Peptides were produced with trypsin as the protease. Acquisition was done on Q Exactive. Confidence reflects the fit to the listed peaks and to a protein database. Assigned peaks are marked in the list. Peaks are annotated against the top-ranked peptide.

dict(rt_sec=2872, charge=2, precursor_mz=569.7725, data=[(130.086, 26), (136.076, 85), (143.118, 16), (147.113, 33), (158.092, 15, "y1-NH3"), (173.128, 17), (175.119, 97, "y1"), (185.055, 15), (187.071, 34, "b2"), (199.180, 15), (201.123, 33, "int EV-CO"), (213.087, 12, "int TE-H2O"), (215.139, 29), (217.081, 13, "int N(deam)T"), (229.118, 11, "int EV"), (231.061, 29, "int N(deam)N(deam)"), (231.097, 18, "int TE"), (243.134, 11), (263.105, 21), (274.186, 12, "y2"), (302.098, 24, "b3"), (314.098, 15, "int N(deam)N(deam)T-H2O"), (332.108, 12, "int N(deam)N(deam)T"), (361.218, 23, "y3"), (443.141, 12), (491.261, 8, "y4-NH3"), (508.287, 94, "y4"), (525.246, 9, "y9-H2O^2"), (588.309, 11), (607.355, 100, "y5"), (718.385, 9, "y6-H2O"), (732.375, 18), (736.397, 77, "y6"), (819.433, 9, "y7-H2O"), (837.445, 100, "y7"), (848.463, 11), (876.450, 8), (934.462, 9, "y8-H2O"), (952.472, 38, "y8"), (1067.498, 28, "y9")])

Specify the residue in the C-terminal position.
R, arginine.

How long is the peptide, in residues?
Length: 10 residues.

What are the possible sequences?
AN(deam)N(deam)TEVFSVR (99%)

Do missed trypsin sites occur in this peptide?
No, none.